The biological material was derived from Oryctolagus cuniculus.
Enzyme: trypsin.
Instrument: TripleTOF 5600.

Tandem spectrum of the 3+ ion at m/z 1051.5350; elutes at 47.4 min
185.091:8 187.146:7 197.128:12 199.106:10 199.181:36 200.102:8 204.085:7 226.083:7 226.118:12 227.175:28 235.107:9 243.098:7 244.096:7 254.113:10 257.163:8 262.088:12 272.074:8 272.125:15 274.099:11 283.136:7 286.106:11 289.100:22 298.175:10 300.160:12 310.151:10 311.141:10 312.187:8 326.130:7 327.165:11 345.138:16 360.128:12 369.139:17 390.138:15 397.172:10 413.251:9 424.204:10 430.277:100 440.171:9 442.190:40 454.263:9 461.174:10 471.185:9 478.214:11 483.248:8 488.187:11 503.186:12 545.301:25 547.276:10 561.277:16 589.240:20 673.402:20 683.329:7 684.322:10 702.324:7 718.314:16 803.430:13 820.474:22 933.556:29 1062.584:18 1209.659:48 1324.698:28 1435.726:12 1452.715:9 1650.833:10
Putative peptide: LLADSTTLTC[Carbamidomethyl]QAQVPTQDFELFKDGVVR
Confidence in the match: probable
Alternatives: none found
Elemental formula: C138H222N36O46S
Precursor error: -0.9 ppm
Precursor neutral mass: 3151.583 Da
Assigned peaks: [(430.277, "y4"), (545.301, "y5"), (673.402, "y6"), (820.474, "y7"), (933.556, "y8"), (1062.584, "y9"), (1209.659, "y10"), (1324.698, "y11"), (1650.833, "y14"), (227.175, "b2"), (257.163, "y2-NH3"), (413.251, "y4-NH3"), (803.430, "y7-NH3"), (1435.726, "y12-NH3"), (199.181, "a2"), (197.128, "int VP"), (199.106, "int PT"), (200.102, "int QA"), (262.088, "int TC[Carbamidomethyl]"), (272.125, "int DGV"), (298.175, "int VPT"), (327.165, "int PTQ"), (345.138, "int TQD"), (442.190, "int PTQD")]